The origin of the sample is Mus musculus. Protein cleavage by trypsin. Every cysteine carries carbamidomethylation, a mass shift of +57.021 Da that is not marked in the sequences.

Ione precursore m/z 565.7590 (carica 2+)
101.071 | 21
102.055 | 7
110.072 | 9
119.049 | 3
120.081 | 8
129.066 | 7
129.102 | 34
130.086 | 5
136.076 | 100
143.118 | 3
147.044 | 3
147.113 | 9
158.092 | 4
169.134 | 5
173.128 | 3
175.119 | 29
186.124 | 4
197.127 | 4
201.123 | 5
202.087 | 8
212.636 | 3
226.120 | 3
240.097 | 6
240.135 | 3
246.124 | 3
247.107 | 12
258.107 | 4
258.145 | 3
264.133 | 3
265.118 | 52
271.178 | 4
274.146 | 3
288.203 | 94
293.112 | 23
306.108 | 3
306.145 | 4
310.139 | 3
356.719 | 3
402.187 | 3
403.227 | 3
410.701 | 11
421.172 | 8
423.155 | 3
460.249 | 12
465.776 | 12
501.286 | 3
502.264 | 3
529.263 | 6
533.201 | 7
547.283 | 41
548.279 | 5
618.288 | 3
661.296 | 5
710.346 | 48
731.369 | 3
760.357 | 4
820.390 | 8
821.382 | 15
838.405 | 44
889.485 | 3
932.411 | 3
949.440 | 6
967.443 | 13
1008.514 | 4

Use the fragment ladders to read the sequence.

Precursor at m/z 565.7590 and 2+, hence neutral mass 1129.503 Da.

Series: y; read from: C-terminus; start: water plus a proton (19.018):
y1 175.119: +156.101 = R
y2 288.203: +113.084 = L/I
y3 403.227: +115.024 = D
y4 460.249: +57.022 = G
y5 547.283: +87.034 = S
y6 710.346: +163.063 = Y
y7 838.405: +128.059 = Q
y8 967.443: +129.038 = E
Beyond the last y ion, up to the whole peptide (MH+): 163.07 = Y

b ions, from the N-terminus, starting at a proton (1.007):
b2 293.112: +292.105 = perhaps E + Y (order unknown)
b3 421.172: +128.060 = Q

Match: YEQYSGDIR, calculated mass 1129.504 Da. Telling L from I takes more than these masses.

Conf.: very strong
Fragment matches: 175.12 is y1 +R; 288.20 is y2 +I; 403.23 is y3 +D; 460.25 is y4 +G; 547.28 is y5 +S; 274.15 is y5^2+; 710.35 is y6 +Y; 838.41 is y7 +Q; 967.44 is y8 +E; 293.11 is b2 +YE; 421.17 is b3 +Q; 158.09 is y1-NH3; 271.18 is y2-NH3; 820.39 is y7-H2O; 821.38 is y7-NH3; 410.70 is y7-H2O^2+; 949.44 is y8-H2O; 265.12 is a2; 240.10 is internal EQ-H2O; 258.11 is internal EQ; 101.07 is imm. Q; 102.06 is imm. E; 136.08 is imm. Y